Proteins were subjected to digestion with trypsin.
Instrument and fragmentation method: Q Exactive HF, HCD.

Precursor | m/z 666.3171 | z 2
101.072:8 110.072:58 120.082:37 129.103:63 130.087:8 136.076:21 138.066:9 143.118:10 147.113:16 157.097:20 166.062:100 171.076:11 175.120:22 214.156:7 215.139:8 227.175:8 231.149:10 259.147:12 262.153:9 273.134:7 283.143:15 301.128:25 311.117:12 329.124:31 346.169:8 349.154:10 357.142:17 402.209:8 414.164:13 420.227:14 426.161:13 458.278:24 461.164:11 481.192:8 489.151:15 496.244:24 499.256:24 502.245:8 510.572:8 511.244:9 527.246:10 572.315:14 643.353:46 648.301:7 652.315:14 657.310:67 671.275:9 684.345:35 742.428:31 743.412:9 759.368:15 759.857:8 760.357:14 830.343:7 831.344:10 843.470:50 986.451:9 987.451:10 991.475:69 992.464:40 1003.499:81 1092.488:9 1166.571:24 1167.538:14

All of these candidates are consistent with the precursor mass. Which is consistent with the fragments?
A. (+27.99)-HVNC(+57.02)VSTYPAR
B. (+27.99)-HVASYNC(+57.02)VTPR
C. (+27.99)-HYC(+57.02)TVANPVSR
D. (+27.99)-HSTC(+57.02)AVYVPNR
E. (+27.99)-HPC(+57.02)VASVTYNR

Option C: (+27.99)-HYC(+57.02)TVANPVSR.

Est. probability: 90%
Peak labels:
110.072 → Imm-H
136.076 → Imm-Y
138.066 → a1
166.062 → b1
175.120 → y1
262.153 → y2
283.143 → int ANP
301.128 → a2
311.117 → b2-H2O
329.124 → b2
458.278 → y4
461.164 → a3
489.151 → b3
502.245 → y9^2
572.315 → y5
643.353 → y6
657.310 → parent-H2O^2
742.428 → y7
843.470 → y8
1003.499 → y9
1166.571 → y10